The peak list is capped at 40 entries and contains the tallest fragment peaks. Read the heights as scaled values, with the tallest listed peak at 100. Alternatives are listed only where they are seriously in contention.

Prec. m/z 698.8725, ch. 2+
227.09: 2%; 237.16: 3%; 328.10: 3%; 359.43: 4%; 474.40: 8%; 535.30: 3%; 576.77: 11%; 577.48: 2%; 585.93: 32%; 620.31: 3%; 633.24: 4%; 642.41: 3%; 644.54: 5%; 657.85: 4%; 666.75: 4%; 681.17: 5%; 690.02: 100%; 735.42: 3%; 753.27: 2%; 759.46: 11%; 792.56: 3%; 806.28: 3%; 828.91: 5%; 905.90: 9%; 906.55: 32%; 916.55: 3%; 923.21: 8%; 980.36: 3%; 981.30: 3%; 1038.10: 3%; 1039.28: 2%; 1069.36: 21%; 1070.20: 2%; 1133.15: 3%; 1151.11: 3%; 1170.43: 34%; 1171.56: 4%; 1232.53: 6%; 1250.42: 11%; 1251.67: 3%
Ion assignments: 227.09 [b2], 328.10 [b3], 474.40 [y4], 535.30 [y9++], 576.77 [y10-H2O++], 585.93 [y10++], 620.31 [b5-H2O], 642.41 [y11++], 690.02 [precursor-H2O++], 735.42 [b6-H2O], 753.27 [b6], 759.46 [y7], 806.28 [b7-H2O], 906.55 [y8], 923.21 [b8], 1069.36 [y9], 1070.20 [y9 13C], 1170.43 [y10], 1171.56 [y10 13C], 1232.53 [b11-H2O], 1250.42 [b11]
Top candidate: LLTYM(+15.99)DAVDLVK
ID confidence: secure, 99%
Other contenders: none
Mods: oxidation on M5
Formula: C63H105N13O20S
Calculated monoisotopic mass: 1395.7320 Da
Error: -1.1 ppm
Matched intensity: 81%
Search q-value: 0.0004
Observed mass: 1395.730 Da
Order not shown by the fragments: A7-V8, D9-V11

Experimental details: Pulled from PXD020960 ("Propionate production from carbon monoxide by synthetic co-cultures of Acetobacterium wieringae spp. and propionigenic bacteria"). Organisms in this study: Acetobacterium wieringae and Anaerotignum neopropionicum DSM 3847. Experimental condition: strain: Acetobacterium wieringae strain JM + Anaerotignum neopropionicum DSM 3847; material: cell pellet; treatment: carbon monoxide with 20 mM acetate; medium: basal medium with 1 mM formate, 0.1 g/L yeast extract, 20 mM acetate, CO/N2/CO2 (50:30:20) headspace; time: day 15; extract: SDS lysate, in-gel trypsin digest; fraction: gel slice 2. The peptides come from proteins digested with trypsin. Setup: LTQ Orbitrap, CID. Expect fragment mass errors of up to 0.5 m/z.